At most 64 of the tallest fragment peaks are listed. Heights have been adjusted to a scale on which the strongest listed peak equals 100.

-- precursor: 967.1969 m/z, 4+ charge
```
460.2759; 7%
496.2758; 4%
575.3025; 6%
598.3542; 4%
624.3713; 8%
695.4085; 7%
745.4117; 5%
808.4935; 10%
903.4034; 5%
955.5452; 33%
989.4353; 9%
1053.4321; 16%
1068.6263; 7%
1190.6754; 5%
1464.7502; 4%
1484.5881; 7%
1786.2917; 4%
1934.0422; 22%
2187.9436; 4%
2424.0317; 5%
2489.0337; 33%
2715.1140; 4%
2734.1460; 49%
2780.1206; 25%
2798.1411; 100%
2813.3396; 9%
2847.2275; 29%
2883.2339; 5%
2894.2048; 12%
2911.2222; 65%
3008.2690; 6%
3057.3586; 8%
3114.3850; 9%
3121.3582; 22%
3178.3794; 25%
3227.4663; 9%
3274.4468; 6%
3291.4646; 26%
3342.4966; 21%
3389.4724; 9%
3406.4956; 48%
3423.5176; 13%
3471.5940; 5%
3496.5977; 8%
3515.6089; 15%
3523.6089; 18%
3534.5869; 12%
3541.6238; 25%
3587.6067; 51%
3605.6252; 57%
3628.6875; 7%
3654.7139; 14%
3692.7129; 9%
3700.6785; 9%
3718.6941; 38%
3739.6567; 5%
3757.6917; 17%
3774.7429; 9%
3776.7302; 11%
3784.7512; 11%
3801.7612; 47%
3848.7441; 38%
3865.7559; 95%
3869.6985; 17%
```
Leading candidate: GRC[+57.0215]GGRM[+15.9949]FDC[+57.0215]RDVAFTVGEGEDH[+57.0215]DIPIGIDKALE - 30%
Identified fragments: y4+ = 460.2759, y5+ = 575.3025, y7+ = 745.4117, y9+ = 955.5452, y10+ = 1068.6263, y25+ = 2813.3396, b9+ = 1053.4321, b12+ = 1484.5881, b19+ = 2187.9436, b22+ = 2489.0337, b24+ = 2798.1411, b25+ = 2911.2222, b26+ = 3008.2690, b27+ = 3121.3582, b28+ = 3178.3794, b29+ = 3291.4646, b30+ = 3406.4956, b31+ = 3534.5869, b32+ = 3605.6252, b33+ = 3718.6941, b9-CH4SO+ = 989.4353, b24-CH4SO+ = 2734.1460, b24-H2O+ = 2780.1206, b25-CH4SO+ = 2847.2275, b25-NH3+ = 2894.2048, b27-CH4SO+ = 3057.3586, b28-CH4SO+ = 3114.3850, b29-CH4SO+ = 3227.4663, b29-NH3+ = 3274.4468, b30-CH4SO+ = 3342.4966, b30-NH3+ = 3389.4724, b32-CH4SO+ = 3541.6238, b32-H2O+ = 3587.6067, b33-CH4SO+ = 3654.7139, b33-H2O+ = 3700.6785, a25+ = 2883.2339, precursor+ = 3865.7559, PIGID internal = 496.2758, PIGIDK internal = 624.3713

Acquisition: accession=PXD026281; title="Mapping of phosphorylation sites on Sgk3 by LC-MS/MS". The sample was taken from Homo sapiens. Conditions of this sample: strain: HEK 293T cells (expression host); material: purified recombinant Sgk3 protein; extract: GluC digest. Protease used: Glu-C. Instrument for these spectra: Q Exactive. The software merged each recognised isotope cluster into one peak at charge 1.